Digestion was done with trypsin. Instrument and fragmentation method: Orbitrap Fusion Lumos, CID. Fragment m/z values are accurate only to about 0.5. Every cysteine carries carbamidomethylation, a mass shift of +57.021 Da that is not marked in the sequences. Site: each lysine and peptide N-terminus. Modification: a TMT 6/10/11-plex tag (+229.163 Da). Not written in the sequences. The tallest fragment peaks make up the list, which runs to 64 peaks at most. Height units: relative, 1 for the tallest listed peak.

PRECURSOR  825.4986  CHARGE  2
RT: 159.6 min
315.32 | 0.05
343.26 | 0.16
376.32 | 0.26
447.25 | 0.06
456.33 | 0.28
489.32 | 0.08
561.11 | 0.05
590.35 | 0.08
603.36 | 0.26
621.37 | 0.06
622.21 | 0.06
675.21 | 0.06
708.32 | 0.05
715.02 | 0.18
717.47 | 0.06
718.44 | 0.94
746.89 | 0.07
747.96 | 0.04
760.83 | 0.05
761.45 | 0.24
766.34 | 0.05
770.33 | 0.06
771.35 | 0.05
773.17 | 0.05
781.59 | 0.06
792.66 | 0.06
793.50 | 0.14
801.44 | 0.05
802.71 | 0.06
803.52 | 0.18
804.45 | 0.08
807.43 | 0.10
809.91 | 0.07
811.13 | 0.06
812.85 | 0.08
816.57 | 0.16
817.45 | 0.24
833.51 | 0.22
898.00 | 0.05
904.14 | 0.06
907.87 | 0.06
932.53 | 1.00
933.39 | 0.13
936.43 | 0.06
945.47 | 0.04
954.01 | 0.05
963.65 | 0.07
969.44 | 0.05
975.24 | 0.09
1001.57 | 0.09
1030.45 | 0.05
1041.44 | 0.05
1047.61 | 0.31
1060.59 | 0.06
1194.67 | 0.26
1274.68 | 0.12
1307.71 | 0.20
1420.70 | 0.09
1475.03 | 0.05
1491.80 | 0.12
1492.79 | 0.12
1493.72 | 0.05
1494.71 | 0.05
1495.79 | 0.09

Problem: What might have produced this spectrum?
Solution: MKDVDNLK
Estimated probability: 99%

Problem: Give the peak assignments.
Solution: 932.53: y(6); 718.44: y(4) or b(2); 1047.61: b(5); 603.36: y(3); 376.32: y(1); 817.45: y(5); 833.51: b(3); 816.57: parent-H2O++; 933.39: y(6) isotope; 1274.68: b(7); 489.32: y(2)

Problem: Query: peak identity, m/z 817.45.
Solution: m/z 817.45 corresponds to y(5), i.e. the last 5 residues (VDNLK), charge 1+.